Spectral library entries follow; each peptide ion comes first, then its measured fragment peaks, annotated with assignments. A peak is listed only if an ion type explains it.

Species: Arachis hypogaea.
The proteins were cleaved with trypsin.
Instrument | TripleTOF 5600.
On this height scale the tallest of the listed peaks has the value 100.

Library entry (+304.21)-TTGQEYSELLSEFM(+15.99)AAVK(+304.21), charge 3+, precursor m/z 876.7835
136.079, 29 [immonium Y];
406.264, 18 [b1];
451.315, 100 [y1];
507.306, 17 [b2];
550.383, 36 [y2];
621.419, 20 [y3];
692.382, 18 [b4];
692.463, 22 [y4];
821.420, 33 [b5];
984.499, 20 [b6];
1052.530, 15 [y16-H2O^2];
1182.543, 18 [b8-H2O];
1200.578, 29 [b8];
1313.652, 20 [b9]
Estimated confidence: 0.99

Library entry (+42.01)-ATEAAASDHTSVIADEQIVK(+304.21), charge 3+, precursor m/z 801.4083
197.092, 16 [b2-H2O];
326.130, 15 [b3-H2O];
344.145, 31 [b3];
451.313, 100 [y1];
486.224, 20 [b5];
550.383, 60 [y2];
663.479, 38 [y3];
791.532, 16 [y4];
896.384, 13 [b9];
1066.457, 18 [b11-H2O];
1084.448, 14 [b11];
1165.515, 32 [b12-H2O];
1183.517, 25 [b12];
1296.597, 14 [b13];
1367.666, 15 [b14]
Estimated confidence: 0.99

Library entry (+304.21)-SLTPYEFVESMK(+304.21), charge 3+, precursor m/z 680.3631
136.079, 31 [immonium Y];
392.250, 13 [b1];
451.318, 100 [y1];
477.328, 11 [a2];
487.321, 15 [b2-H2O];
505.331, 22 [b2];
582.349, 15 [y2];
588.372, 37 [b3-H2O];
606.371, 33 [b3];
652.377, 12 [y3-NH3];
669.396, 18 [y3];
798.439, 18 [y4];
866.499, 18 [b5];
897.509, 12 [y5];
995.525, 38 [b6]
Estimated confidence: 0.99